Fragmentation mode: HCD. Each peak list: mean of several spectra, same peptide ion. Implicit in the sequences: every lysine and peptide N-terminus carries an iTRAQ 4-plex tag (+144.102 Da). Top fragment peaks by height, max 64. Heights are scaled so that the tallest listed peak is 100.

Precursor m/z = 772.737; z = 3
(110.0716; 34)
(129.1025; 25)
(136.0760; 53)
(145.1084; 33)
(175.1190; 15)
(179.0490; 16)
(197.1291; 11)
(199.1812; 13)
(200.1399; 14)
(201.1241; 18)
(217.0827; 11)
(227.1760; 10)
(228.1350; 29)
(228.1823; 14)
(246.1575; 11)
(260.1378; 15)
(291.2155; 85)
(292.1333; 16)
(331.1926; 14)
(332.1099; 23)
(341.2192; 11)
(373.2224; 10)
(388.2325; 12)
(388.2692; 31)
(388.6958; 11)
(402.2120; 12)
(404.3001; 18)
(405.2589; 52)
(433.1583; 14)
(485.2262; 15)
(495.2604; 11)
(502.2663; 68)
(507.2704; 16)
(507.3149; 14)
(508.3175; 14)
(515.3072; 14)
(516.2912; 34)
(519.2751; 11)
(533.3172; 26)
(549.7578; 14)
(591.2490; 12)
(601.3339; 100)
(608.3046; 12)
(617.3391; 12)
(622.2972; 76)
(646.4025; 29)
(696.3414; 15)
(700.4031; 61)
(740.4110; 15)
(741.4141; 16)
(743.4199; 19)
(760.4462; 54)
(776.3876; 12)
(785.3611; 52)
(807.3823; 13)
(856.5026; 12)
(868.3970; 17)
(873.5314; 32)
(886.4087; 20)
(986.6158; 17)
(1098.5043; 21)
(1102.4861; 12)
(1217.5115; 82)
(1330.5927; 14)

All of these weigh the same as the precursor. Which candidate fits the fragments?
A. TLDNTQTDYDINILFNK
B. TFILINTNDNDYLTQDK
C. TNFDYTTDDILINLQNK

Choice C (TNFDYTTDDILINLQNK). b and y ions with a match: 3 for A, 2 for B and 15 for C.

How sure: high, 99%
Identified fragments:
* 136.08 = Imm-Y
* 145.11 = cleaved tag
* 199.18 = int. IL-CO
* 200.14 = int. IN-CO
* 217.08 = int. TD
* 227.18 = int. IL
* 228.14 = int. IN
* 246.16 = b1
* 291.22 = y1
* 332.11 = int. TDD
* 341.22 = int. LIN
* 388.23 = y2-NH3
* 405.26 = y2
* 433.16 = int. TTDD
* 507.27 = b3
* 515.31 = y3-H2O
* 516.29 = y3-NH3
* 533.32 = y3
* 622.30 = b4
* 646.40 = y4
* 743.42 = y5-NH3
* 760.45 = y5
* 785.36 = b5
* 856.50 = y6-NH3
* 868.40 = b6-H2O
* 873.53 = y6
* 886.41 = b6
* 986.62 = y7
* 1102.49 = b8
* 1217.51 = b9
* 1330.59 = b10